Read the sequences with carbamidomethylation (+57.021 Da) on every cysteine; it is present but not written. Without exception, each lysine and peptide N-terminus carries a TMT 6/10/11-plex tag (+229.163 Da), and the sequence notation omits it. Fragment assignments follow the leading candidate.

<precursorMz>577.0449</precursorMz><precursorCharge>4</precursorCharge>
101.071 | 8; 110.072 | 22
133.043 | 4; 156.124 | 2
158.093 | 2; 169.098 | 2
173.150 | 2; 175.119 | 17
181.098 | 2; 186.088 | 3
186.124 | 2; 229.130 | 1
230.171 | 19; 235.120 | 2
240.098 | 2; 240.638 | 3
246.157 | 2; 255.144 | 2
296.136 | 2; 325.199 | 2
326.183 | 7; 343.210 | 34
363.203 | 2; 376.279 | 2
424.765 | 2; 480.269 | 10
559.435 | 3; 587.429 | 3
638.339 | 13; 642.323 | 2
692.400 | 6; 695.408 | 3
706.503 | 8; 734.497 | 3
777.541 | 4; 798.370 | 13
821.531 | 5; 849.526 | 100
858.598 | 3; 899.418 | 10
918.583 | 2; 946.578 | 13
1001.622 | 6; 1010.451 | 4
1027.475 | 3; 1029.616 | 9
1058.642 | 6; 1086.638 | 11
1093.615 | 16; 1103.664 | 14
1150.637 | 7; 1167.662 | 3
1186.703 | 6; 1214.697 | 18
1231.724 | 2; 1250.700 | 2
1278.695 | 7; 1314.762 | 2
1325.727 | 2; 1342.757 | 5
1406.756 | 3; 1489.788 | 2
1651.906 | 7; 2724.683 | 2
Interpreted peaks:
| m/z | ion |
|---|---|
| 175.119 | y1 |
| 246.157 | y2 |
| 343.210 | y3 |
| 480.269 | y4 |
| 240.638 | y4^2 |
| 638.339 | y6 |
| 798.370 | y7 |
| 899.418 | y8 |
| 1027.475 | y9 |
| 587.429 | b1 |
| 734.497 | b2 |
| 849.526 | b3 |
| 946.578 | b4 |
| 1093.615 | b5 |
| 1150.637 | b6 |
| 1278.695 | b7 |
| 1406.756 | b8 |
| 158.093 | y1-17 |
| 229.130 | y2-17 |
| 325.199 | y3-18 |
| 326.183 | y3-17 |
| 1010.451 | y9-17 |
| 1029.616 | b5-64 |
| 1086.638 | b6-64 |
| 1214.697 | b7-64 |
| 1342.757 | b8-64 |
| 1489.788 | b9-18 |
| 559.435 | a1 |
| 706.503 | a2 |
| 821.531 | a3 |
| 918.583 | a4 |
| 1250.700 | a7 |
| 169.098 | int PA |
| 186.088 | int GQ |
| 235.120 | int HP |
| 296.136 | int SAH |
| 101.071 | imm(Q) |
| 110.072 | imm(H) |
| 133.043 | imm(C(cam)) |
| 230.171 | intact tag |
Possible sequences:
#1 KFDPM(+15.99)GQQTCSAHPAR, probability 0.99
Modifications: oxidation on M5
Calculated mass: 2304.1509 Da
Mass error: -0.2 ppm
Intensity explained: 82%
Bond coverage: 14 of 15
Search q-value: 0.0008
Protein: H/ACA ribonucleoprotein complex subunit 3 (NOP10, Q9NPE3)
Position in protein: 19-34
Order taken from the database: S11-A12

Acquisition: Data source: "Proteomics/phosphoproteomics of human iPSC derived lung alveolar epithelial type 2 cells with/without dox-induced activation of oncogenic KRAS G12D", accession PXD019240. Material from Homo sapiens was analysed. The sample: strain: iPSC line with NKX2-1 GFP and SFTPC tdTomato reporters; material: iPSC-derived alveolar epithelial type 2 cells; genotype: doxycycline-inducible KRAS G12D in AAVS1; extract: whole proteome; tmt mix: doxycycline vs vehicle. enzyme=trypsin. The spectra were recorded on Q Exactive HF-X. The peak lists were processed by MaxQuant, which moves fragments of known charge to their 1+ m/z.